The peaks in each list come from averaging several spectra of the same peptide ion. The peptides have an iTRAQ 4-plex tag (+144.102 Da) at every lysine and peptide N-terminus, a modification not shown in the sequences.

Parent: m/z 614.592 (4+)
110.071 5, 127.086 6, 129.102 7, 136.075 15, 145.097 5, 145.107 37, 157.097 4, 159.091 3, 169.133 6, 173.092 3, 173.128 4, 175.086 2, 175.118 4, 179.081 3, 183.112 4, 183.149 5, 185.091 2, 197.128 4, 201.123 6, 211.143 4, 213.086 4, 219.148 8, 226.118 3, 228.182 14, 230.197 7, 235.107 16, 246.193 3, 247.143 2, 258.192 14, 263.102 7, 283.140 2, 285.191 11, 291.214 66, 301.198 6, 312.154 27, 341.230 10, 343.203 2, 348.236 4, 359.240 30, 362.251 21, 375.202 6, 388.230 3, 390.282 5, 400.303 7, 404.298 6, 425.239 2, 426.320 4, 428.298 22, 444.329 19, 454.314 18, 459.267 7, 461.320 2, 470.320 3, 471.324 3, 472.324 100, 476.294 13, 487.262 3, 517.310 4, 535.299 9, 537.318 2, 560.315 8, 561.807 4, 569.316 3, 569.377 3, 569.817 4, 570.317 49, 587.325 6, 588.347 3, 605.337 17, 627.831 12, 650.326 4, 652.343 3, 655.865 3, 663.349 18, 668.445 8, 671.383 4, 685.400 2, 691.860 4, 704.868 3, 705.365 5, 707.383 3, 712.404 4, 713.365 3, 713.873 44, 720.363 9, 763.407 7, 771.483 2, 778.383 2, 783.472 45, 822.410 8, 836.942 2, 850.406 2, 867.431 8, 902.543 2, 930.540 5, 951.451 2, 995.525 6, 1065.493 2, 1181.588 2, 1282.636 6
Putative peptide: ITLPVDFVTADKFDENAK (prob. 99%)
Chemical formula: C104[13C]9H179N24[15N]3O33
Fragment matches: 291.214 y1, 362.251 y2, 476.294 y3, 605.337 y4, 720.363 y5, 867.431 y6, 570.317 y7^2, 627.831 y8^2, 663.349 y9^2, 713.873 y10^2, 763.407 y11^2, 836.942 y12^2, 258.192 b1, 359.240 b2, 472.324 b3, 569.377 b4, 668.445 b5, 783.472 b6, 930.540 b7, 459.267 y3-17, 587.325 y4-18, 850.406 y6-17, 561.807 y7-17^2, 704.868 y10-18^2, 705.365 y10-17^2, 341.230 b2-18, 454.314 b3-18, 230.197 a1, 444.329 a3, 902.543 a7, 145.097 int TA-28, 169.133 int PV-28, 173.092 int TA, 173.128 int VT-28, 183.112 int VT-18, 183.149 int LP-28, 197.128 int PV, 201.123 int VT, 211.143 int LP, 219.148 int FV-28, 235.107 int DF-28, 247.143 int FV, 263.102 int DF, 312.154 int PVD, 388.230 int DK, 425.239 int LPVD, 535.299 int DKF, 560.315 int TADK, 650.326 int DKFD, 145.107 whole tag

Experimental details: Species of origin: Plasmodium falciparum. Peptides were fragmented with HCD.